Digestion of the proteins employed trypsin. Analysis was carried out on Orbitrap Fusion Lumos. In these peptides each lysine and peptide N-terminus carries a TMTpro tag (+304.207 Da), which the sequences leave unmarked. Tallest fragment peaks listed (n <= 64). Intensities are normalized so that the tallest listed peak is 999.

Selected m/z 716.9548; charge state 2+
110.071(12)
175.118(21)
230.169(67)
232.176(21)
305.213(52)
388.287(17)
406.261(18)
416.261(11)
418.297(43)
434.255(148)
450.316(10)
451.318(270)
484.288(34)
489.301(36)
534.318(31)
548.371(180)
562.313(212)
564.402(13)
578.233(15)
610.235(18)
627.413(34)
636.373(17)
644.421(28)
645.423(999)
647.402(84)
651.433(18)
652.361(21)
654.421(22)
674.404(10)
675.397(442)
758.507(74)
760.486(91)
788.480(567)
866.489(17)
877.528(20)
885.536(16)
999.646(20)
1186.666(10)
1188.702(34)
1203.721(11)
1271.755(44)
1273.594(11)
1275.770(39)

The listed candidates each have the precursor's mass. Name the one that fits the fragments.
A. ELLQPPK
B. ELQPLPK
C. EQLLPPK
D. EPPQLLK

C. Matched b and y ion counts: 7 for A, 7 for B, 10 for C and 4 for D.

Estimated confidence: 0.99
Marked peaks: 645.42 is y3, 788.48 is b4, 675.40 is b3, 451.32 is y1, 562.31 is b2, 548.37 is y2, 434.26 is b1, 760.49 is a4, 647.40 is a3, 758.51 is y4, 305.21 is intact tag, 627.41 is y3-H2O, 534.32 is a2, 999.65 is y6, 406.26 is a1, 885.54 is b5